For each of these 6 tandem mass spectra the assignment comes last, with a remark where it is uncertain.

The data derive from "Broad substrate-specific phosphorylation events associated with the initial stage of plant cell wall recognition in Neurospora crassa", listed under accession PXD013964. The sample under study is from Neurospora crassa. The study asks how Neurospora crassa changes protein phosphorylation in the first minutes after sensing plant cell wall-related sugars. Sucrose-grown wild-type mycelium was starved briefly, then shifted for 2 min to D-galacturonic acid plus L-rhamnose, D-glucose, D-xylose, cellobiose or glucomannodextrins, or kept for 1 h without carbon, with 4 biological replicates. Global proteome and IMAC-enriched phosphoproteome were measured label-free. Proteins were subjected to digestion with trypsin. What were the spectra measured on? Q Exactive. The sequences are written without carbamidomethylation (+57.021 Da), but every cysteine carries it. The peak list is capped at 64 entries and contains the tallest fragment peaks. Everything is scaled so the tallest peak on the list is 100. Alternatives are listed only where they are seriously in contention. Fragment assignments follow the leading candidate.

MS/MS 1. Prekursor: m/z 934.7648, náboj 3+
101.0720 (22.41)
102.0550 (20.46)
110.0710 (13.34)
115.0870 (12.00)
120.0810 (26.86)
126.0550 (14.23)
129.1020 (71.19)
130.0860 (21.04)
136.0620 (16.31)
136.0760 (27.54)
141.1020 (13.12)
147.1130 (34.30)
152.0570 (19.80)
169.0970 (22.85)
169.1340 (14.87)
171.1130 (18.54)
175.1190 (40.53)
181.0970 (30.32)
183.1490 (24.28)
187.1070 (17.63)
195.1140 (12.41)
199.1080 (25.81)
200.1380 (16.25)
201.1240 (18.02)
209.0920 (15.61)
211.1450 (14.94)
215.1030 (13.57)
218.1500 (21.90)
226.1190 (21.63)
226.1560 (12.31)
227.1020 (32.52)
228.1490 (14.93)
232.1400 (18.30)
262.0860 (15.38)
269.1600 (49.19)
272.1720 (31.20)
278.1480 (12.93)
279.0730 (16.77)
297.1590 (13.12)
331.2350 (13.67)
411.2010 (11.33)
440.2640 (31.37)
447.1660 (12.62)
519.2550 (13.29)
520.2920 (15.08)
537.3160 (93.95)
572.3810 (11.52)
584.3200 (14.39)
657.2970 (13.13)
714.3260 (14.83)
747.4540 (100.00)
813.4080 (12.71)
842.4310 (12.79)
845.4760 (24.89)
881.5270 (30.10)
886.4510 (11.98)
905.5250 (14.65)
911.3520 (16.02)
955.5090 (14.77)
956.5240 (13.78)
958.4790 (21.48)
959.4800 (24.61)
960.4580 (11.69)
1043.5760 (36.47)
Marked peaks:
175.1190 → y1 +R
272.1720 → y2 +P
440.2640 → y4 +PA
537.3160 → y5 +P
269.1600 → y5++
747.4540 → y7 +PL
905.5250 → y9 +SA
226.1560 → b2 +KP
842.4310 → b8
955.5090 → b9 +L
520.2920 → y5-NH3
169.0970 → b3-H2O++
102.0550 → imm. E
Candidate peptides:
1) KPETGTIDLTGT[Phospho]DDEEDSAPLPPAPR (confidence 0.40)
2) KPETGTIDLT[Phospho]GTDDEEDSAPLPPAPR (confidence 0.40)
3) KPETGTIDLTGTDDEEDS[Phospho]APLPPAPR (confidence 0.05)
These differ only in where the modification sits.

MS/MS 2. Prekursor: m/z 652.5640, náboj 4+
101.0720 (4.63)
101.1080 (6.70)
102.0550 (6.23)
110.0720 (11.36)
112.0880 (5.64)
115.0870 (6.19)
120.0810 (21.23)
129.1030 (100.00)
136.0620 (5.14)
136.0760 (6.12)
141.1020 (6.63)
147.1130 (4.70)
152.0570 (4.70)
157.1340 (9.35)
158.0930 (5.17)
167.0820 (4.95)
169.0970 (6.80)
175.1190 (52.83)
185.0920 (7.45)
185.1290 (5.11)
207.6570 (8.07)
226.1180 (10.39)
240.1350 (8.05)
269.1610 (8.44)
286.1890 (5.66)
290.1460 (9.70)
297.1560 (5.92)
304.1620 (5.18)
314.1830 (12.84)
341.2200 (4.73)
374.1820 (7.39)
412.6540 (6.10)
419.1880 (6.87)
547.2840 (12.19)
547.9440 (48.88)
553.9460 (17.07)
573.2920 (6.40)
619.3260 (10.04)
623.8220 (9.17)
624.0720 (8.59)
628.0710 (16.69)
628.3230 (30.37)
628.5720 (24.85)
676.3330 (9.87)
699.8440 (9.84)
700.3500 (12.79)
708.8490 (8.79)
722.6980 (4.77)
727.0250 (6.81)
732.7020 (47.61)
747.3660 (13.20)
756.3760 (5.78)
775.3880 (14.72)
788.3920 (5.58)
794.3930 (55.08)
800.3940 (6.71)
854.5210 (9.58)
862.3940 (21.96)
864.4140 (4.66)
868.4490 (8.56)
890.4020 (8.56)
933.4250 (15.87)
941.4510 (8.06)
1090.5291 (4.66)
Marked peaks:
175.1190 → y1 +R
304.1620 → y2 +E
890.4020 → y8
573.2920 → y10++ +VR
708.8490 → y13++ +PSS
314.1830 → b4
868.4490 → b10
158.0930 → y1-NH3
699.8440 → y13-H2O++
169.0970 → b2-NH3
226.1180 → b3-NH3
297.1560 → b4-NH3
547.2840 → b12-H3PO4++
101.1080 → a1
286.1890 → a4
628.0710 → parent-H3PO4++++
102.0550 → imm. E
112.0880 → imm. R-NH3
628.3230 → parent-H3PO4++++ isotope
628.5720 → parent-H3PO4++++ 2nd isotope
700.3500 → y13-H2O++ isotope
Candidate peptides:
1) KGGAPSLAADS[Phospho]RPSSVRPEAAMSER (confidence 0.55)
2) KGGAPSLAADSRPSS[Phospho]VRPEAAMSER (confidence 0.10)
3) KGGAPS[Phospho]LAADSRPSSVRPEAAMSER (confidence 0.10)
4) KGGAPSLAADSRPS[Phospho]SVRPEAAMSER (confidence 0.10)
These differ only in where the modification sits.

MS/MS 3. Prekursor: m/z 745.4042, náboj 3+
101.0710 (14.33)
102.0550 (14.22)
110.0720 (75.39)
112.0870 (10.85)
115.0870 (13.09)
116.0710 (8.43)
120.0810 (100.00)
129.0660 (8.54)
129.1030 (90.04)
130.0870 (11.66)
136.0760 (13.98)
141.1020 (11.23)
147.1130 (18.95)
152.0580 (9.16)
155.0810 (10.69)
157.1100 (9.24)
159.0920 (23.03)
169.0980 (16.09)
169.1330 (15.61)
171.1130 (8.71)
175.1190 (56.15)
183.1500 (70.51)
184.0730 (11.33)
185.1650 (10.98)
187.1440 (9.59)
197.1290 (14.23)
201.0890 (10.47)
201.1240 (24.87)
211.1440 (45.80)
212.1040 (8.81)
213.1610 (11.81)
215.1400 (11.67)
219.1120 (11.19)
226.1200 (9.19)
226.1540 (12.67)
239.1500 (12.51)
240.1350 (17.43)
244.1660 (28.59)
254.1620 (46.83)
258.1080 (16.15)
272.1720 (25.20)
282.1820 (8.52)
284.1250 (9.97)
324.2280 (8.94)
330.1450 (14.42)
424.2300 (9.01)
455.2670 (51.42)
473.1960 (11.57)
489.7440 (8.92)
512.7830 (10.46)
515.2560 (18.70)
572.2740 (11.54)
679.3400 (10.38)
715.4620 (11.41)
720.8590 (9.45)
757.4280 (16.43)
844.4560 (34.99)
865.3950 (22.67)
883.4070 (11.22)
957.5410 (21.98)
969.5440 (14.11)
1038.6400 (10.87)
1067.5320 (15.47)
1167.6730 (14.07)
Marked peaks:
147.1130 → y1 +K
244.1660 → y2 +P
757.4280 → y7
844.4560 → y8 +S
957.5410 → y9 +I
1167.6730 → y11 +PI
254.1620 → b2 +RP
883.4070 → b7
1067.5320 → b9 +LA
129.1030 → y1-H2O
130.0870 → y1-NH3
226.1540 → y2-H2O
424.2300 → b4-H3PO4
865.3950 → b7-H2O
489.7440 → b8-H2O++
969.5440 → b9-H3PO4
258.1080 → int(GAE)
282.1820 → int(LAP)
324.2280 → int(PII)
101.0710 → imm. Q
102.0550 → imm. E
112.0870 → imm. R-NH3
120.0810 → imm. F
Candidate peptides:
1) RPS[Phospho]TFLTLAPIISGAEQKPK (confidence 0.50)
2) RPST[Phospho]FLTLAPIISGAEQKPK (confidence 0.35)
3) RPSTFLT[Phospho]LAPIISGAEQKPK (confidence 0.05)
These differ only in where the modification sits.

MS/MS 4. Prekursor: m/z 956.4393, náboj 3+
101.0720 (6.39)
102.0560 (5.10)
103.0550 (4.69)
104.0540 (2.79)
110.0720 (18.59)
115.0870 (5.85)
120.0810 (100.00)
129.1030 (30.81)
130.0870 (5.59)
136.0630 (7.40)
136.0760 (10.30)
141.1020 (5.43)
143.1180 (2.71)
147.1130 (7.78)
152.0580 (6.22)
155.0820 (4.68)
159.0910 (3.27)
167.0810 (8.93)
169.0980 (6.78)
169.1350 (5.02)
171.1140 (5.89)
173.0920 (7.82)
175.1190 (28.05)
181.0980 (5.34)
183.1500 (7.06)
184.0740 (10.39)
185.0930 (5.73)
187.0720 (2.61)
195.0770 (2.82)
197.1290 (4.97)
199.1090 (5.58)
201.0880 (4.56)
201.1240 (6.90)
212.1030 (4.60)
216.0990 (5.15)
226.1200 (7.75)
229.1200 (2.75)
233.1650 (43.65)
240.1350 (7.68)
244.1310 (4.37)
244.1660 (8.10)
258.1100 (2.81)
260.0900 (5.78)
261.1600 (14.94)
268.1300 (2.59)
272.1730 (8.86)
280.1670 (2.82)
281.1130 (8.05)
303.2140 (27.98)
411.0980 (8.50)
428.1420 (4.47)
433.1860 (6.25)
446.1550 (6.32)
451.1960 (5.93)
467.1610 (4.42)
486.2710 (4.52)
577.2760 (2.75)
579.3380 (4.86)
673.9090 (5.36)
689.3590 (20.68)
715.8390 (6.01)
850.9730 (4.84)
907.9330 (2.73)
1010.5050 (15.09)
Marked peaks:
175.1190 → y1 +R
303.2140 → y2 +K
689.3590 → y6
1010.5050 → y9 +PSH
261.1600 → b2 +IF
233.1650 → a2
155.0820 → int(TA-H2O)
167.0810 → int(PS-H2O)
171.1140 → int(PT-CO)
173.0920 → int(TA)
181.0980 → int(PT-H2O)
185.0930 → int(PS)
187.0720 → int(DA)
199.1090 → int(PT)
201.1240 → int(DL-CO)
229.1200 → int(DL)
244.1310 → int(DK)
260.0900 → int(SGD)
110.0720 → imm. H
120.0810 → imm. F
Candidate peptides:
1) IFSGDADVVDLTASS[Phospho]PTTPSHPSSDKR (confidence 0.20)
2) IFSGDADVVDLTASSPTT[Phospho]PSHPSSDKR (confidence 0.20)
3) IFSGDADVVDLTAS[Phospho]SPTTPSHPSSDKR (confidence 0.05)
These differ only in where the modification sits.

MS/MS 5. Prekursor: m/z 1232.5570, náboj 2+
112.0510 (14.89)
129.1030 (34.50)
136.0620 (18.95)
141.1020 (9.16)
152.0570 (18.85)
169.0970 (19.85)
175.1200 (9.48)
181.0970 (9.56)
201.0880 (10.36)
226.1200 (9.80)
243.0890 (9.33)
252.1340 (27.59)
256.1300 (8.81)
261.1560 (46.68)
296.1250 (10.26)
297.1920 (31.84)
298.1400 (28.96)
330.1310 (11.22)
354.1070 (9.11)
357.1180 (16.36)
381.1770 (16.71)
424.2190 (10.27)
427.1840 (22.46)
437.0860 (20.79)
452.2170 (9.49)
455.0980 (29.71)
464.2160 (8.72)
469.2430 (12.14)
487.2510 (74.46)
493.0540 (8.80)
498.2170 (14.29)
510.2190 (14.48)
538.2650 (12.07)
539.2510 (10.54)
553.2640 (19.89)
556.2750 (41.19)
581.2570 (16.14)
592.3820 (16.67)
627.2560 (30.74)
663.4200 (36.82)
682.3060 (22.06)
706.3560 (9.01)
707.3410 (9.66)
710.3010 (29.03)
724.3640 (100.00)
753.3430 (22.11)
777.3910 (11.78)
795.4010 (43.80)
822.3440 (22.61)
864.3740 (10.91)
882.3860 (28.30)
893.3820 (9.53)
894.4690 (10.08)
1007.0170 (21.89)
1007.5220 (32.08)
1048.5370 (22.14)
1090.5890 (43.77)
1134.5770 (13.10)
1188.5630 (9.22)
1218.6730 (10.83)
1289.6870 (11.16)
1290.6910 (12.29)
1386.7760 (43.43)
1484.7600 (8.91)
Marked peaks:
261.1560 → y2 +NK
487.2510 → y4 +PE
822.3440 → y7 +PAS[Phospho]
893.3820 → y8 +A
1188.5630 → y11 +PVV
1484.7600 → y14 +PAK
354.1070 → b3 +TAT[Phospho]
129.1030 → y1-H2O
469.2430 → y4-H2O
556.2750 → y5-H3PO4
724.3640 → y7-H3PO4
795.4010 → y8-H3PO4
894.4690 → y9-H3PO4
1090.5890 → y11-H3PO4
1218.6730 → y12-H3PO4
1386.7760 → y14-H3PO4
1007.0170 → y20-H3PO4++
256.1300 → b3-H3PO4
424.2190 → b5-H3PO4
553.2640 → b6-H3PO4
682.3060 → b7-H3PO4
753.3430 → b8-H3PO4
882.3860 → b9-H3PO4
141.1020 → int(PA-CO)
169.0970 → int(PA)
201.0880 → int(AE)
297.1920 → int(PAK)
298.1400 → int(PAE)
330.1310 → int(AEE)
427.1840 → int(PAEE)
498.2170 → int(PAEEA)
592.3820 → int(PAKPVV)
1007.5220 → y20-H3PO4++ isotope
Candidate peptides:
1) TAT[Phospho]PAEEAEPAKPVVAPAS[Phospho]PENK (confidence 0.70)
2) T[Phospho]ATPAEEAEPAKPVVAPAS[Phospho]PENK (confidence 0.30)
These differ only in where the modification sits.

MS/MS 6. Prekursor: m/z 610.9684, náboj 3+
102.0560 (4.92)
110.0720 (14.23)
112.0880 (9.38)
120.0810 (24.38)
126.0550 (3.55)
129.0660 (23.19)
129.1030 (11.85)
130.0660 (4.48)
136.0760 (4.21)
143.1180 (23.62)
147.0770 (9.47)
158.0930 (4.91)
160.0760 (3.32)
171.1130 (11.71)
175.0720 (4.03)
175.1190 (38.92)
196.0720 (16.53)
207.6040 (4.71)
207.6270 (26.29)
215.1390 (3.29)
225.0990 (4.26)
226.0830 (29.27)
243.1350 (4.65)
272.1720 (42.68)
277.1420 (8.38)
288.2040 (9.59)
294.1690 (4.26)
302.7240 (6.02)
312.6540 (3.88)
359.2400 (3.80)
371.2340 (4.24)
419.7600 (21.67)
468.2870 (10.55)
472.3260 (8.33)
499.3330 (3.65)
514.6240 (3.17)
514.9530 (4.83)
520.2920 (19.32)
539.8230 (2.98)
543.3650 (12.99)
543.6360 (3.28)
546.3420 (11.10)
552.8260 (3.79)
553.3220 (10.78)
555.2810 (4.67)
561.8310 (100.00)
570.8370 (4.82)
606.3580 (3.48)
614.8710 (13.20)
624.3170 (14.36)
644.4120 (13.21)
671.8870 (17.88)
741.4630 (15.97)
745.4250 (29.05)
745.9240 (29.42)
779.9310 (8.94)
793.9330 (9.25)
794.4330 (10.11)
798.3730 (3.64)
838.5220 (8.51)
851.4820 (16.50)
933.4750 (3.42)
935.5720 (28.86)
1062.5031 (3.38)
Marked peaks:
175.1190 → y1 +R
359.2400 → y3 +LA
472.3260 → y4 +L
543.3650 → y5 +A
644.4120 → y6 +T
741.4630 → y7 +P
371.2340 → y7++
838.5220 → y8 +P
419.7600 → y8++
935.5720 → y9 +P
468.2870 → y9++
546.3420 → y10++ +R
614.8710 → y11++ +H
671.8870 → y12++ +N
745.4250 → y13++ +F
175.0720 → b2 +SS
158.0930 → y1-NH3
606.3580 → y11-NH3++
779.9310 → y14-H3PO4++
798.3730 → b7-H3PO4
147.0770 → a2
555.2810 → int(FNHR)
110.0720 → imm. H
112.0880 → imm. R-NH3
120.0810 → imm. F
745.9240 → y13++ isotope
Candidate peptides:
1) SSS[Phospho]FNHRPPPTALLAR (confidence 0.85)
Molecular formula: C77H124N25O25P; Calculated mass: 1829.8938 Da; Mass error: -5.7 ppm; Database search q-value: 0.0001